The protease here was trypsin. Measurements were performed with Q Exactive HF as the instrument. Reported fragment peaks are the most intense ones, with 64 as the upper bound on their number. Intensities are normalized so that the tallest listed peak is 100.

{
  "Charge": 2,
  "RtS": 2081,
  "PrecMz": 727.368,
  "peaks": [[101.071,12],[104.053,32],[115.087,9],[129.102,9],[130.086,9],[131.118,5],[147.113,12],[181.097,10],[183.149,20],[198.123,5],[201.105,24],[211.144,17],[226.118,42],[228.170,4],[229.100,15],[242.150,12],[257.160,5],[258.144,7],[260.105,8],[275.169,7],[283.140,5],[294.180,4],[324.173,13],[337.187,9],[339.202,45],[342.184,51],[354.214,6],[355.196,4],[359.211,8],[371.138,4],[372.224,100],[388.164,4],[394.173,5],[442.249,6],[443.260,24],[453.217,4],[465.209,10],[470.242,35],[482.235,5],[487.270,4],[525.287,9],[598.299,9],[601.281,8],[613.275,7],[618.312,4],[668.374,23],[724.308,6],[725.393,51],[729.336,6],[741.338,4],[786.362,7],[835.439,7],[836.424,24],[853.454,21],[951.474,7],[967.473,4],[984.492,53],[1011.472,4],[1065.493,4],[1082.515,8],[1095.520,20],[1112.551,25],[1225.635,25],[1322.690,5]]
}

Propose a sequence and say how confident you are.
MPLQMQGPQAPQK - confident, 99%

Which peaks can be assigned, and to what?
147.113 is y1; 275.169 is y2; 372.224 is y3; 443.260 is y4; 668.374 is y6; 725.393 is y7; 853.454 is y8; 984.492 is y9; 1112.551 is y10; 1225.635 is y11; 1322.690 is y12; 229.100 is b2; 342.184 is b3; 470.242 is b4; 601.281 is b5; 729.336 is b6; 786.362 is b7; 1011.472 is b9; 1082.515 is b10; 129.102 is y1-H2O; 130.086 is y1-NH3; 257.160 is y2-H2O; 258.144 is y2-NH3; 354.214 is y3-H2O; 355.196 is y3-NH3; 836.424 is y8-NH3; 967.473 is y9-NH3; 1095.520 is y10-NH3; 324.173 is b3-H2O; 453.217 is b4-NH3; 1065.493 is b10-NH3; 201.105 is a2; 442.249 is a4; 183.149 is int(PL-CO); 198.123 is int(PQ-CO); 211.144 is int(PL); 226.118 is int(PQ); 242.150 is int(LQ); 260.105 is int(QM); 283.140 is int(QGP); 339.202 is int(PLQ); 388.164 is int(QMQ); 598.299 is int(PLQMQ); 101.071 is imm. Q; 104.053 is imm. M